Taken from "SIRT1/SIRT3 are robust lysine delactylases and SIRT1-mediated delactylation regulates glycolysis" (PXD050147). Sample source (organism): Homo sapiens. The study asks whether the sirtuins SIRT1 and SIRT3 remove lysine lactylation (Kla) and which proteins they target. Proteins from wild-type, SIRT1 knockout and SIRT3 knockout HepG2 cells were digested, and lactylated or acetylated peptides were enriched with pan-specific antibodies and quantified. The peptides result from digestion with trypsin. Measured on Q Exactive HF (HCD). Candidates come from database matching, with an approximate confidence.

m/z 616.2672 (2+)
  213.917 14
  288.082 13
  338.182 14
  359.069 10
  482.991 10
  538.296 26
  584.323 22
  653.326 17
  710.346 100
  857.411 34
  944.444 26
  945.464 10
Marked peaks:
288.082	b3+
338.182	y2+
538.296	y3+
653.326	y4+
710.346	y5+
857.411	y6+
944.444	y7+
Possible sequences: {"GDDSFGDK(+72.02)YR": "more likely than not, 75%"}
Neutral mass: 1230.520 Da